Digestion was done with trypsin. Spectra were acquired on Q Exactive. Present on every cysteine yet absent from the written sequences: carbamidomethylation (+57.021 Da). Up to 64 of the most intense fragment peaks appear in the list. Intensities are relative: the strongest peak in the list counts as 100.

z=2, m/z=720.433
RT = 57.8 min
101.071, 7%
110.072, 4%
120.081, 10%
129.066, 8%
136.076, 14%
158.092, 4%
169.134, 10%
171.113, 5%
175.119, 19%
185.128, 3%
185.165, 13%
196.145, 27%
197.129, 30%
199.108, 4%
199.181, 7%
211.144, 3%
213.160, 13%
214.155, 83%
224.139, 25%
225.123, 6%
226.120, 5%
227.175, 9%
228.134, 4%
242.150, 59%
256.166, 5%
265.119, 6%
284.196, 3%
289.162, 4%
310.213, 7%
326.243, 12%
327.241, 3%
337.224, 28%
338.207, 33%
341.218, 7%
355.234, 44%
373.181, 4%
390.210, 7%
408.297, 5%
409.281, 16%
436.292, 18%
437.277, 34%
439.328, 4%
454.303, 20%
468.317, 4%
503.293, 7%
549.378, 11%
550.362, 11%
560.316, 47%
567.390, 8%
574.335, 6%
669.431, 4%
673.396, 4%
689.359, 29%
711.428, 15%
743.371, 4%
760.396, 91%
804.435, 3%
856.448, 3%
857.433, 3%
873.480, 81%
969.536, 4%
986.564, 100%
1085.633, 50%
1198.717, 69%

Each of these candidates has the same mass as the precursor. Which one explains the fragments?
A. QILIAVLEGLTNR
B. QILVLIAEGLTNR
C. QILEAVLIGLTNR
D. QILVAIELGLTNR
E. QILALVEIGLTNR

Final answer: B, QILVLIAEGLTNR. Per candidate, the matched b and y ions number 11 for A, 15 for B, 10 for C, 12 for D and 10 for E.

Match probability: 0.99
Marked peaks:
mz,ion
101.071,a1
158.092,y1-NH3
171.113,int(GL)
175.119,y1
185.128,int(IA)
185.165,int(LV-CO)
199.181,int(IL-CO)
213.160,int(LV)
214.155,a2
224.139,b2-H2O
225.123,b2-NH3
227.175,int(IL)
242.150,b2
289.162,y2
326.243,int(ILV)
327.241,a3
337.224,b3-H2O
338.207,b3-NH3
355.234,b3
373.181,y3-NH3
390.210,y3
436.292,b4-H2O
437.277,b4-NH3
439.328,int(ILVL)
454.303,b4
503.293,y4
549.378,b5-H2O
550.362,b5-NH3
560.316,y5
567.390,b5
689.359,y6
711.428,precursor-H2O++
743.371,y7-NH3
760.396,y7
856.448,y8-NH3
873.480,y8
969.536,y9-NH3
986.564,y9
1085.633,y10
1198.717,y11